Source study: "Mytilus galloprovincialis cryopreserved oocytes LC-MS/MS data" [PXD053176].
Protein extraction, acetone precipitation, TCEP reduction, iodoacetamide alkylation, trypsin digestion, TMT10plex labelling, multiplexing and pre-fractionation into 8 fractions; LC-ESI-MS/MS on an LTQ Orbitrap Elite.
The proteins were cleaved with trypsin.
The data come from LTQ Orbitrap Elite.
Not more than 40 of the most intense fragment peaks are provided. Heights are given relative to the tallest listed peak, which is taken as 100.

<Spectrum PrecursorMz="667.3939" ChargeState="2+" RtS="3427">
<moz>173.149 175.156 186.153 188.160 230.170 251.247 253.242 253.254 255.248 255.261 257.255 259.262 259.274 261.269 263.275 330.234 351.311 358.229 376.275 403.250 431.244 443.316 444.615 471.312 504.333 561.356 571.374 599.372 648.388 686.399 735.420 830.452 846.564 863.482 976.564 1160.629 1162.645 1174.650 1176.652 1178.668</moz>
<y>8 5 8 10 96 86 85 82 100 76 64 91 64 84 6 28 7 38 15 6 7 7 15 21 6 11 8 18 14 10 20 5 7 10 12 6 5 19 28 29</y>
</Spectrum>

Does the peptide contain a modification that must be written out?
Yes, namely a TMT 6/10/11-plex tag on the N-terminus and a TMT 6/10/11-plex tag on K8.

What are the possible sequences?
- [TMT6plex]-QLQSSGQK[TMT6plex] | high

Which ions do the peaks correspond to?
intact tag at 230.17, b_1 at 358.23, a_1 at 330.23, b_2 at 471.31, y_5 at 735.42, b_3 at 599.37, y_1 at 376.28, y_4 at 648.39, y_7 at 976.56, y_3 at 561.36, y_6 at 863.48, b_4 at 686.40, a_3 at 571.37, a_2 at 443.32, y_2 at 504.33, b_6 at 830.45

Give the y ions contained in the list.
y1, y2, y3, y4, y5, y6 and y7.

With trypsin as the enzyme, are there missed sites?
None present.

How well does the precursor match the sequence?
Error in ppm: -2.6 (calculated m/z 667.3956).